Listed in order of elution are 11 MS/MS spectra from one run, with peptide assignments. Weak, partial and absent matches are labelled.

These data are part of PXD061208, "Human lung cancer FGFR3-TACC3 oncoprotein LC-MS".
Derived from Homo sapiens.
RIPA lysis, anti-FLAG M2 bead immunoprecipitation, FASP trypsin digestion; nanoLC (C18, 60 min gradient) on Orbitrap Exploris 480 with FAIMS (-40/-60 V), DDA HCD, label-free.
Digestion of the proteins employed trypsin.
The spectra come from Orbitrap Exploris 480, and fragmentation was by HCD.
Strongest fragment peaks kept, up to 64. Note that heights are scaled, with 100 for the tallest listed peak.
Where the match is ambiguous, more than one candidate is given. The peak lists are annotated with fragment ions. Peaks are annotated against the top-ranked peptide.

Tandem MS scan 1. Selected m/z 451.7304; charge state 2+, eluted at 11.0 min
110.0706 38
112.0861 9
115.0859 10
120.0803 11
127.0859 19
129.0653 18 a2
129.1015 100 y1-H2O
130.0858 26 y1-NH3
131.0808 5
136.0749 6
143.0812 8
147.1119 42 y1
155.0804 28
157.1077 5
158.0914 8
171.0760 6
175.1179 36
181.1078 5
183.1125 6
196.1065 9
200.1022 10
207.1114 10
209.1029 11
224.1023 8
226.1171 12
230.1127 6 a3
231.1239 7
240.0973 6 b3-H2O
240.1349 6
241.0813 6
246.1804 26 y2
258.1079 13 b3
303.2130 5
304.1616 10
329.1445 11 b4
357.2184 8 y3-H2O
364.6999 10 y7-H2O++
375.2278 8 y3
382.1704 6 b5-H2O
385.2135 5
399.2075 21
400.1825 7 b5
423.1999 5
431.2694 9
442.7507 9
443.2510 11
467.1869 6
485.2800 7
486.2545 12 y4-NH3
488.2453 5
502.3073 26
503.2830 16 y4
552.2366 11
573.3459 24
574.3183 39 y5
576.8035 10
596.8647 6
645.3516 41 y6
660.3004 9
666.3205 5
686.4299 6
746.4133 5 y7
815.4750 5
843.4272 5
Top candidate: S[Dehydrated]STAAQEVK [30%] or SS[Dehydrated]TAAQEVK [30%] or SST[Dehydrated]AAQEVK [25%]
Positional isomers that this scan does not fully resolve.

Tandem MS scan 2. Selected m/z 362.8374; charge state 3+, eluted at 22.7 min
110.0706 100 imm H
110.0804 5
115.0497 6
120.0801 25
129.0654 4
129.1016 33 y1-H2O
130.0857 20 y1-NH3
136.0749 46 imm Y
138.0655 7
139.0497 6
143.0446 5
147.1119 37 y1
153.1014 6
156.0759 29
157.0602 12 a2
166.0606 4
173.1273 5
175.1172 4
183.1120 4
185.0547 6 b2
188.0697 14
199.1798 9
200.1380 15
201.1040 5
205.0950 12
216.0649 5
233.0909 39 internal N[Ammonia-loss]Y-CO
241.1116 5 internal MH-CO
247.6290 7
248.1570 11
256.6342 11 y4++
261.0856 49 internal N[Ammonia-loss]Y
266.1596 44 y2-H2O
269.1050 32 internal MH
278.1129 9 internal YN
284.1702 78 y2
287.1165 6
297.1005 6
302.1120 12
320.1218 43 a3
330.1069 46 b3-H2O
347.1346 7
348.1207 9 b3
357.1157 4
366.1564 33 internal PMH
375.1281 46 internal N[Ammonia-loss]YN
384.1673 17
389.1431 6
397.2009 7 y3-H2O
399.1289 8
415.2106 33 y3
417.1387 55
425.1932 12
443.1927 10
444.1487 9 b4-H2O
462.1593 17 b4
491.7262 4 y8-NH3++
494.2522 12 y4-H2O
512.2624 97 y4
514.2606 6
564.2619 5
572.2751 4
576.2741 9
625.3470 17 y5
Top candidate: SN[Ammonia-loss]YNLPMHK [45%] or SNYN[Ammonia-loss]LPMHK [25%]
Positional isomers that this scan does not fully resolve.

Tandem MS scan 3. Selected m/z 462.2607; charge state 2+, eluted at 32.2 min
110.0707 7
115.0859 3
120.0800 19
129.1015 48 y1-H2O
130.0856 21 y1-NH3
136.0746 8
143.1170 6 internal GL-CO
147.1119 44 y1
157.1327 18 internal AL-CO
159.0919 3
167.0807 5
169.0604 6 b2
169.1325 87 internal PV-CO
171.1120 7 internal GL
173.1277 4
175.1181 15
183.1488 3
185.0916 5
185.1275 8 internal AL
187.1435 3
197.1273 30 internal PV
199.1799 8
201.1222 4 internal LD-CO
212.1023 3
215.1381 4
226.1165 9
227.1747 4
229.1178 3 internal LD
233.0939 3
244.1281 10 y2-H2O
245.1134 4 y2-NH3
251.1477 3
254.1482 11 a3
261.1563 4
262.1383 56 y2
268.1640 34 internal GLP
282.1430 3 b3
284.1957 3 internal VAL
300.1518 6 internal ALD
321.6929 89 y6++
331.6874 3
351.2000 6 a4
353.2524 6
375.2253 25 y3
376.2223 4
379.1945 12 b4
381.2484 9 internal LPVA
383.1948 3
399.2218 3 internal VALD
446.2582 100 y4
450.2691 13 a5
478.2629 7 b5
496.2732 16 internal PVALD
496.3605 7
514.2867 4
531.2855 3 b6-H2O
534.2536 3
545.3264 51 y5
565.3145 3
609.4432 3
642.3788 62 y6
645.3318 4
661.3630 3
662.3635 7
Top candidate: [Glu->pyro-Glu]-EGLPVALDK [75%]

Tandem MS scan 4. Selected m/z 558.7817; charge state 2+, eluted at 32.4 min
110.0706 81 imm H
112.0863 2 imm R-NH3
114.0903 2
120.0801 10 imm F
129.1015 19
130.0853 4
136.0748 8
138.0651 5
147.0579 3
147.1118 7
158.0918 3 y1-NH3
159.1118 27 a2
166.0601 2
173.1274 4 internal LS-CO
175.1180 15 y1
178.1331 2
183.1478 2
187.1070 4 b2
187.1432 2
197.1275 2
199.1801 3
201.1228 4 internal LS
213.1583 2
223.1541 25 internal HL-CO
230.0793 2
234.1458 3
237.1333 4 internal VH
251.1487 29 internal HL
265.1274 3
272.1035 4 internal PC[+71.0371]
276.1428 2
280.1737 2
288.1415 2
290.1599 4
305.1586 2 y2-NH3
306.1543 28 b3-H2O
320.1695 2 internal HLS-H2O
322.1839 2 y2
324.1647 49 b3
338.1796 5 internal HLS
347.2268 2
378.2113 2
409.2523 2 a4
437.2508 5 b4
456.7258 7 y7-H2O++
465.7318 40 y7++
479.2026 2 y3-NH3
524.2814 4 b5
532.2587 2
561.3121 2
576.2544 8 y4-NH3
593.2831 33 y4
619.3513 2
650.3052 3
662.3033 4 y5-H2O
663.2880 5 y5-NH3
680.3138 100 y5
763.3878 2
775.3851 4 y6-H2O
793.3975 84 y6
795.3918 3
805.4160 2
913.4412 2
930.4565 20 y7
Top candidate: SVHLSPC[+71.0371]FR [90%]

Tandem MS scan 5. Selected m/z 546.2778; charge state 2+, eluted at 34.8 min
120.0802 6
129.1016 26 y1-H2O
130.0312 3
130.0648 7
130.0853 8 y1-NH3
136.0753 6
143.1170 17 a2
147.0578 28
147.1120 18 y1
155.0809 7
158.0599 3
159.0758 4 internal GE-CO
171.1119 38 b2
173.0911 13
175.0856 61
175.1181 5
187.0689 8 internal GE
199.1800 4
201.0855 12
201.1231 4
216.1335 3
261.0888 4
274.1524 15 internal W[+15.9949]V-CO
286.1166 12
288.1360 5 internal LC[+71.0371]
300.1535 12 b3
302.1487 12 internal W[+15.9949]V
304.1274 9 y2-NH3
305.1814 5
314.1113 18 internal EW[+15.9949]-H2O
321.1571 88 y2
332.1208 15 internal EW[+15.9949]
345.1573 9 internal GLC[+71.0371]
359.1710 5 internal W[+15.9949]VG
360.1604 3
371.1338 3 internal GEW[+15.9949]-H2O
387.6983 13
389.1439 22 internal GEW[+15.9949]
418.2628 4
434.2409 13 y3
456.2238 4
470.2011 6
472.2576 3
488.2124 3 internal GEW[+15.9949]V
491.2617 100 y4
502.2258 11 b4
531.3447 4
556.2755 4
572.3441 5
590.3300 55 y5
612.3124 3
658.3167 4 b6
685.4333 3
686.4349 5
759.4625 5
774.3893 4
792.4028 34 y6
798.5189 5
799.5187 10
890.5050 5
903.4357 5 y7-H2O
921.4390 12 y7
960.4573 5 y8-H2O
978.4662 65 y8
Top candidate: LGEW[+15.9949]VGLC[+71.0371]K [40%]

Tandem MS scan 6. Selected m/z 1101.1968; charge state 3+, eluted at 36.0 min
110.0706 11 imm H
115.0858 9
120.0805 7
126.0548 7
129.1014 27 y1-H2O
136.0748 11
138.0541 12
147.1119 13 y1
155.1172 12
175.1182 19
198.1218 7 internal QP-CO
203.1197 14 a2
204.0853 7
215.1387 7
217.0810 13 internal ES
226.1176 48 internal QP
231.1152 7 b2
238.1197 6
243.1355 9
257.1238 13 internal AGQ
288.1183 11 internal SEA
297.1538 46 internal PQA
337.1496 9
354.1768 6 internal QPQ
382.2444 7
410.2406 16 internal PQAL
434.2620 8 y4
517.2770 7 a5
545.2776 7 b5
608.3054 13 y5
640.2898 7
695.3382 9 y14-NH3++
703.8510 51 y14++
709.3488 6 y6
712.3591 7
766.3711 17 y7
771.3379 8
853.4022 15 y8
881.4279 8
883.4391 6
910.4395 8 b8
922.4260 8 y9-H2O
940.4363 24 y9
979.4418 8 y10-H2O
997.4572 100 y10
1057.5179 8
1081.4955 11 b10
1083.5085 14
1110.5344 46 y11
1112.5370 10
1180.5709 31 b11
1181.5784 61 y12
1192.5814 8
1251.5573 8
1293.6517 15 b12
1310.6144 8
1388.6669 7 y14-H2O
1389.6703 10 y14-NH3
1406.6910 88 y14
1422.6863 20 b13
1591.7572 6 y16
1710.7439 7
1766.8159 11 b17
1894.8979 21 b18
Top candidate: VMSNLVEHNGVLESEAGQPQALGSSGTC[+71.0371]SSLK with an M+1 precursor [90%]

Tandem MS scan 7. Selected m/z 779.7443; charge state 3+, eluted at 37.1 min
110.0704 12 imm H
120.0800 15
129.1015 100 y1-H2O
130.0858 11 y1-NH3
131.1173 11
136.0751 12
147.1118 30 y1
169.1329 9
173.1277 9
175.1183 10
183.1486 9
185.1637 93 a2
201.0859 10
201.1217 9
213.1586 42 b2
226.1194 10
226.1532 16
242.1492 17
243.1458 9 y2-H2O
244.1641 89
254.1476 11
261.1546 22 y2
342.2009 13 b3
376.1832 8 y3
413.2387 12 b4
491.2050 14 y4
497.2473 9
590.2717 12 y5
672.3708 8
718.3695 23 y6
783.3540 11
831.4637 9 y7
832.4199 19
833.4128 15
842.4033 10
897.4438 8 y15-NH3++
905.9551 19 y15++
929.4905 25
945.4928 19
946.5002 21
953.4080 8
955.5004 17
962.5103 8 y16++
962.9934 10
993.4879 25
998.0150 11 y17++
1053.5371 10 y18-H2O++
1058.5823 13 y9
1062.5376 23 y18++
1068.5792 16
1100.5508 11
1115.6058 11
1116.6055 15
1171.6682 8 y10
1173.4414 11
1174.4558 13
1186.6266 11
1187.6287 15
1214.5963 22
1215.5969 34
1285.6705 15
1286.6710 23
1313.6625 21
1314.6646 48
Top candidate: LVEALC[+71.0371]AEHQINLIKVDDNK with an M+1 precursor [90%]

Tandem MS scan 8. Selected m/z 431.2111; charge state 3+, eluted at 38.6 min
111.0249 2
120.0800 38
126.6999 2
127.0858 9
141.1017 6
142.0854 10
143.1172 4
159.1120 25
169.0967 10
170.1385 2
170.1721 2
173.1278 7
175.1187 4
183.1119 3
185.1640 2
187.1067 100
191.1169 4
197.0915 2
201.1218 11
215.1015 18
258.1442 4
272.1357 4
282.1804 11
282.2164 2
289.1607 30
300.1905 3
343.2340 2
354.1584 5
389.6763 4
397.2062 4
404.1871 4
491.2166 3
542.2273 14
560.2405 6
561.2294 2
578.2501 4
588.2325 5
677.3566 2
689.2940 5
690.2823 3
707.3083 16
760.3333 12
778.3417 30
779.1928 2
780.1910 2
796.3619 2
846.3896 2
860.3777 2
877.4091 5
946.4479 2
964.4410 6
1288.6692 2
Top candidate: unidentified

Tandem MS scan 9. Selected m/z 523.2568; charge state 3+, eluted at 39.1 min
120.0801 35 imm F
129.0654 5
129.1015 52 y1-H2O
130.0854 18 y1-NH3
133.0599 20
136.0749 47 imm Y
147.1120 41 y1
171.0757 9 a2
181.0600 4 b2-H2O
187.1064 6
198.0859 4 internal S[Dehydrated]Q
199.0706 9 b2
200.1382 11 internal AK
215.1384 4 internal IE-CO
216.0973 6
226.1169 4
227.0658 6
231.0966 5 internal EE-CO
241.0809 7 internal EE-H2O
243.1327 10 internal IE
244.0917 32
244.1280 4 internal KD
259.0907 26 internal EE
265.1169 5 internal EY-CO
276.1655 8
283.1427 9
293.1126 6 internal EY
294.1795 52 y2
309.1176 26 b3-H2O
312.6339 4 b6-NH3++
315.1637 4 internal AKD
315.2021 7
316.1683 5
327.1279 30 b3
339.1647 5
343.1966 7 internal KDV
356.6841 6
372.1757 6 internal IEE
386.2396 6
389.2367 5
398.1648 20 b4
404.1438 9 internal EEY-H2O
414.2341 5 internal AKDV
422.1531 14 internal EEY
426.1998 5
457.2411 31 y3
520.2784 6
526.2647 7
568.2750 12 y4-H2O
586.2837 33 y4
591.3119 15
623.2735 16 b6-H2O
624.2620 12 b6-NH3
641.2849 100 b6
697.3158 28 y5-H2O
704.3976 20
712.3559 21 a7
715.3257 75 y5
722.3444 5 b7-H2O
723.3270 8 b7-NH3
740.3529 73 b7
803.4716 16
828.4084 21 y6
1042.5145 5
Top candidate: ES[Dehydrated]QAKDVIEEYFK [55%] or E[Dehydrated]SQAKDVIEEYFK [35%]
Positional isomers that this scan does not fully resolve.

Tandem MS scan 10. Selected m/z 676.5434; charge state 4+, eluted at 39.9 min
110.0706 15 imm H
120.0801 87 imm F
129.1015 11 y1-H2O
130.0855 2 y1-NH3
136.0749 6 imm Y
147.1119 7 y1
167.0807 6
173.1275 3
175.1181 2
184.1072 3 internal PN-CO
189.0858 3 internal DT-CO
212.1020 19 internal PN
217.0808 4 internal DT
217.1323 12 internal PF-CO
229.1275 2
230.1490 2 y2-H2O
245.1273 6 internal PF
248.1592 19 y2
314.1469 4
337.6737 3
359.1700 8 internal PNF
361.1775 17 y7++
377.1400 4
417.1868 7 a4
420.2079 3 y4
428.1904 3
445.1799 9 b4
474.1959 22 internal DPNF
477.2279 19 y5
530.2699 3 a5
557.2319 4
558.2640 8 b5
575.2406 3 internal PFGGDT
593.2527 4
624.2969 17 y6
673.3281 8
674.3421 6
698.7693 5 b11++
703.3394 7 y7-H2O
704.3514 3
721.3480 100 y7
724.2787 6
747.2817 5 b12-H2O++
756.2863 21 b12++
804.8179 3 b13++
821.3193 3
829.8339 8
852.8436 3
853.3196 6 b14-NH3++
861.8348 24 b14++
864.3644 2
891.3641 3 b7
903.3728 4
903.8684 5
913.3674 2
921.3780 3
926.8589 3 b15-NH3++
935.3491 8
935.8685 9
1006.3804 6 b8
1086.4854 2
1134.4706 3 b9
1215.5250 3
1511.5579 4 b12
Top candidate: GSYHLDW[Dioxidation]DKM[Oxidation]DDPNFIPFGGDTK [85%]
Error: -5.5 ppm; Explained intensity: 82%; Bond coverage: 15 of 22

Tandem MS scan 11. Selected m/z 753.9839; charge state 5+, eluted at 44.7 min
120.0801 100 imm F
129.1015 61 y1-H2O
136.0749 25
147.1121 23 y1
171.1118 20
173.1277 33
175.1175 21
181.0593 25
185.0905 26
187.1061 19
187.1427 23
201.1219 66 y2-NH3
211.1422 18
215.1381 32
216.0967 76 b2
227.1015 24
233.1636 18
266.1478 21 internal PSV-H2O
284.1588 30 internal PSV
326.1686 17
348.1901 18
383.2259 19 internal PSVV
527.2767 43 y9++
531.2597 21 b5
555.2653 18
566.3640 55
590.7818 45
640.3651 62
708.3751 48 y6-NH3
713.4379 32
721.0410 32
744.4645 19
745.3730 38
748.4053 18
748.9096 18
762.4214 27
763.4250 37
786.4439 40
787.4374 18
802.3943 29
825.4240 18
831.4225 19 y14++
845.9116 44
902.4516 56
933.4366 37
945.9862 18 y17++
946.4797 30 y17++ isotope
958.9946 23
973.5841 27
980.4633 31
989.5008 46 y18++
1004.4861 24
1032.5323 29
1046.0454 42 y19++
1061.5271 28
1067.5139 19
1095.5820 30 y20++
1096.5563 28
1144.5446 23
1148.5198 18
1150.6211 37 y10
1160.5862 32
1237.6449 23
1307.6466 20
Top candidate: SQPAFMQSSLSQPSVVLSGTAIHNFPTVQHQELAK with an M+1 precursor [60%]